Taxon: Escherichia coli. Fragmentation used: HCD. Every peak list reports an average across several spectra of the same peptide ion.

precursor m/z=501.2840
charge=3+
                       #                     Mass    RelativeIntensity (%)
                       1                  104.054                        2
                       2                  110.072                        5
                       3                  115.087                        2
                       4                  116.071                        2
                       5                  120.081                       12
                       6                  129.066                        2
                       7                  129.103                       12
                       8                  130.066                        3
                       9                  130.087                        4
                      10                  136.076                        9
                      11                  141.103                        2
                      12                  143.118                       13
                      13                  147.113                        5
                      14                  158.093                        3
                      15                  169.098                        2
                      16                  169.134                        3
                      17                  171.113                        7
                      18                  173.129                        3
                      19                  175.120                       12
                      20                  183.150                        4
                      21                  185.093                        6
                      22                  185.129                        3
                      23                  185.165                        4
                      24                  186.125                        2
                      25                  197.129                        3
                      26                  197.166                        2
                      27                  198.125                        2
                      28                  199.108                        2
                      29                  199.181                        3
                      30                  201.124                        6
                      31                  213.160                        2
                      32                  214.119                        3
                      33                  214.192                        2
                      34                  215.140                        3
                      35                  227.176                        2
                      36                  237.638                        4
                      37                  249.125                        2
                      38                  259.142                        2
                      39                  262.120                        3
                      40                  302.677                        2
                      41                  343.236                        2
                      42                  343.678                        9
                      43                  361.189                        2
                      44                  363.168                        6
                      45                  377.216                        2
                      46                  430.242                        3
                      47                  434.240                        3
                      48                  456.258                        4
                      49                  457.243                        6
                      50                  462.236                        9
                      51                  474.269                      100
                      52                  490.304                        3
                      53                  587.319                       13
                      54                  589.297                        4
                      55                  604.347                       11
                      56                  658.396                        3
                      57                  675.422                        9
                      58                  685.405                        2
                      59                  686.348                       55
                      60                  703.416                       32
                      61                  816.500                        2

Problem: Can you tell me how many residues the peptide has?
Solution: Number of residues: 13.

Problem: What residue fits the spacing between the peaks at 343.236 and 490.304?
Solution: With a residue mass of 147.068, phenylalanine (F) matches the gap of 147.068.

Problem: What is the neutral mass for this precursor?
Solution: 1500.830 Da = 3 × (m/z − 1.00728).

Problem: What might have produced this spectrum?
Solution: KITFNVIPDPTTR [very strong, 99%]

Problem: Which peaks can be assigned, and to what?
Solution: y4 = 474.269, y6 = 686.348, b6 = 703.416, b5-17 = 587.319, imm F = 120.081, y1 = 175.120, b5 = 604.347, a6 = 675.422, y6(2+) = 343.678, TFNV internal = 462.236, PT-28 internal = 171.113, TFN internal = 363.168, y4-17 = 457.243, VI-28 internal = 185.165, y4(2+) = 237.638, y4-18 = 456.258, y5 = 589.297, b4 = 490.304, NV internal = 214.119, IT-18 internal = 197.129, y1-17 = 158.093, FN internal = 262.120, IT internal = 215.140, b5(2+) = 302.677, b6-18 = 685.405, VI internal = 213.160, TF internal = 249.125, y2-17 = 259.142, b7 = 816.500, FNV internal = 361.189, NV-28 internal = 186.125, b3 = 343.236, a2 = 214.192, PT internal = 199.108, y3 = 377.216

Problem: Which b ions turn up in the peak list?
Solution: b3, b4, b5, b6 and b7.